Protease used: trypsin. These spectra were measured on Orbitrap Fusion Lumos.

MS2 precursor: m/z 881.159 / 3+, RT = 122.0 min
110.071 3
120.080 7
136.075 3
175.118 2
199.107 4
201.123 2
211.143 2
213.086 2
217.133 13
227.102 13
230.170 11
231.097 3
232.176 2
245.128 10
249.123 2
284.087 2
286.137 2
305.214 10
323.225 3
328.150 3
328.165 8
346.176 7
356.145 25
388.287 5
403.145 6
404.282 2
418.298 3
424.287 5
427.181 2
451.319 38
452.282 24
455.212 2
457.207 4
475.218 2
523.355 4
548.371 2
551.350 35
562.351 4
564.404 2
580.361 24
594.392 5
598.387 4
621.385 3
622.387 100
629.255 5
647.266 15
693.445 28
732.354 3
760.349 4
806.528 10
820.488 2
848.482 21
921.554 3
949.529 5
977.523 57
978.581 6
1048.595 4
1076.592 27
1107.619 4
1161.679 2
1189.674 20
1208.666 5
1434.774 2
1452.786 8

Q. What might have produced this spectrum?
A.
  [TMTpro]-FVAPEEVLPFTEGDILEK[TMTpro] | 99%

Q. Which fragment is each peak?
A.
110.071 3 unknown
120.080 7 Imm-F
136.075 3 unknown
175.118 2 unknown
199.107 4 internal PE-CO
201.123 2 unknown
211.143 2 internal LP
213.086 2 internal TE-H2O
217.133 13 internal PF-CO
227.102 13 internal PE
230.170 11 unknown
231.097 3 internal TE
232.176 2 unknown
245.128 10 internal PF
249.123 2 internal FT
284.087 2 unknown
286.137 2 internal GDI
305.214 10 whole tag
323.225 3 unknown
328.150 3 unknown
328.165 8 internal PFT-H2O
346.176 7 internal PFT
356.145 25 internal PEE
388.287 5 unknown
403.145 6 internal TEGD
404.282 2 unknown
418.298 3 unknown
424.287 5 a1
427.181 2 internal APEE
451.319 38 y1
452.282 24 b1
455.212 2 internal PEEV
457.207 4 unknown
475.218 2 internal PFTE
523.355 4 a2
548.371 2 unknown
551.350 35 b2
562.351 4 y2-H2O
564.404 2 unknown
580.361 24 y2
594.392 5 a3
598.387 4 unknown
621.385 3 unknown
622.387 100 b3
629.255 5 unknown
647.266 15 internal PFTEGD
693.445 28 y3
732.354 3 unknown
760.349 4 unknown
806.528 10 y4
820.488 2 a5
848.482 21 b5
921.554 3 y5
949.529 5 a6
977.523 57 b6
978.581 6 y6
1048.595 4 a7
1076.592 27 b7
1107.619 4 y7
1161.679 2 a8
1189.674 20 b8
1208.666 5 y8
1434.774 2 y10-H2O
1452.786 8 y10